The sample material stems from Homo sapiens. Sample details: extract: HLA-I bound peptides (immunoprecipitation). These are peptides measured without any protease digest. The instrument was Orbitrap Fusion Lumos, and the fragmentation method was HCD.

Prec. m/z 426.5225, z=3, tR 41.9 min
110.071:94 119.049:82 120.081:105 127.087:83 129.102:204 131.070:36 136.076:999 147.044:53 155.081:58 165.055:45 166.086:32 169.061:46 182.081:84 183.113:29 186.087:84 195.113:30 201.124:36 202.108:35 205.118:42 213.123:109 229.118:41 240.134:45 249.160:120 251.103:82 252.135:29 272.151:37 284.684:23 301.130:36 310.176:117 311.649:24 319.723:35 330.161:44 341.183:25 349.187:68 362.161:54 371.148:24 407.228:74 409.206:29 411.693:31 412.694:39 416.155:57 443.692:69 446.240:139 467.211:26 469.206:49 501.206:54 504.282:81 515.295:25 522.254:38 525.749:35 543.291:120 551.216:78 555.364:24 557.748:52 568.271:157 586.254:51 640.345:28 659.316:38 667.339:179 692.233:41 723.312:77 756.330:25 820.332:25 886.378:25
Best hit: YLDYHM(ox)EKY (confidence 0.99)
Theoretical neutral mass: 1276.5434 Da
Mass error: +1.8 ppm
Cleavages seen: 7 of 8
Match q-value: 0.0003
Source protein: Arsenite methyltransferase (AS3MT, Q9HBK9)
Protein positions: 114-122
Precursor neutral mass: 1276.546 Da
Peak assignments: [(182.081, "y1"), (310.176, "y2"), (586.254, "y4"), (723.312, "y5"), (362.161, "y5^2"), (886.378, "y6"), (443.692, "y6^2"), (501.206, "y7^2"), (557.748, "y8^2"), (522.254, "y4-CH4SO"), (659.316, "y5-CH4SO"), (330.161, "y5-CH4SO^2"), (411.693, "y6-CH4SO^2"), (469.206, "y7-CH4SO^2"), (525.749, "y8-CH4SO^2"), (249.160, "a2"), (416.155, "int DYH"), (110.071, "imm. H"), (136.076, "imm. Y")]